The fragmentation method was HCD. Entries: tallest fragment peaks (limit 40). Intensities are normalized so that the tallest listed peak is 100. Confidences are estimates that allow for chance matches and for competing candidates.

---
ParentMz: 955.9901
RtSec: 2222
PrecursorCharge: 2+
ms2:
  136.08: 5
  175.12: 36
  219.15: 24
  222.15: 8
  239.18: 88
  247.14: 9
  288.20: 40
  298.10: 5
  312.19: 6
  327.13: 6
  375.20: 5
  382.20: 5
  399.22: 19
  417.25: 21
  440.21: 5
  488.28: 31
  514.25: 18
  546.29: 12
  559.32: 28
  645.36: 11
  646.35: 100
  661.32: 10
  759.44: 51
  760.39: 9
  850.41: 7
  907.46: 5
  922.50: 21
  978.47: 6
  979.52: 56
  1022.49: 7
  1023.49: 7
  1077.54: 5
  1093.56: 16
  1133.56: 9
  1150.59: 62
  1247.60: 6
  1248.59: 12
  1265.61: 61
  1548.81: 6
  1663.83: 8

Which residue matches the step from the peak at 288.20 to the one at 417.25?
Observed 129.05, residue mass 129.04, matched to glutamate (E).

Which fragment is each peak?
175.12 is y1 +R; 288.20 is y2 +L; 417.25 is y3 +E; 488.28 is y4 +A; 559.32 is y5 +A; 646.35 is y6 +S; 759.44 is y7 +I; 922.50 is y8 +Y; 979.52 is y9 +G; 1093.56 is y10 +N; 1150.59 is y11 +G; 1133.56 is y11-NH3; 1248.59 is b11-NH3; 219.15 is internal-VF-CO; 247.14 is internal-VF; 136.08 is imm(Y)

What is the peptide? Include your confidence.
RVFDKDGNGYISAAELR - 0.99